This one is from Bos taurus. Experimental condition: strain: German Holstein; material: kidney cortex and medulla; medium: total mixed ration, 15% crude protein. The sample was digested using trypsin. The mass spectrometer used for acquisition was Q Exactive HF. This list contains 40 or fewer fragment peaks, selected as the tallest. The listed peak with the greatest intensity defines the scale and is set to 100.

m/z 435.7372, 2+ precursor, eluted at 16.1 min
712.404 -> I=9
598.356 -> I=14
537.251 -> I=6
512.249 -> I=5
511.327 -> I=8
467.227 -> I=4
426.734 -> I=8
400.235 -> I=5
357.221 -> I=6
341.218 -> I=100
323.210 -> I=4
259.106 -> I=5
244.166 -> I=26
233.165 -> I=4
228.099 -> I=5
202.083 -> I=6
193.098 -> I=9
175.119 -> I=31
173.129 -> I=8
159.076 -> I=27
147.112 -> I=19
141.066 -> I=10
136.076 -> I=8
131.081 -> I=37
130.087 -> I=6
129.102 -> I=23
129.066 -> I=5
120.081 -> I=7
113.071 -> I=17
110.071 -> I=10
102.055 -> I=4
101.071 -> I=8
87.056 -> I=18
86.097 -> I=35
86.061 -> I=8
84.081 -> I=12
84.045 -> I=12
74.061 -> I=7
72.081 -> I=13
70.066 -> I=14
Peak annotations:
  147.112 y1 +K
  244.166 y2 +P
  341.218 y3 +P
  511.327 y5 +GL
  598.356 y6 +S
  712.404 y7 +N
  159.076 b2 +GT
  129.102 y1-18
  130.087 y1-17
  323.210 y3-18
  141.066 b2-18
  512.249 b6-18
  131.081 a2
  426.734 prec-18^2+
  202.083 int. NS
  259.106 int. NSG
  70.066 immonium P
  74.061 immonium T
  84.081 immonium K-17
  86.097 immonium L/I
  87.056 immonium N
Candidate: GTNSGLPPK
Match confidence: 99%
Also possible: none close
Modifications: none
Theoretical neutral mass: 869.4607 Da
Explained intensity: 70%
Bond coverage: 6 of 8
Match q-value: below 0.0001
Protein's organism: Bos taurus
Order taken from the database: G1-T2, G5-L6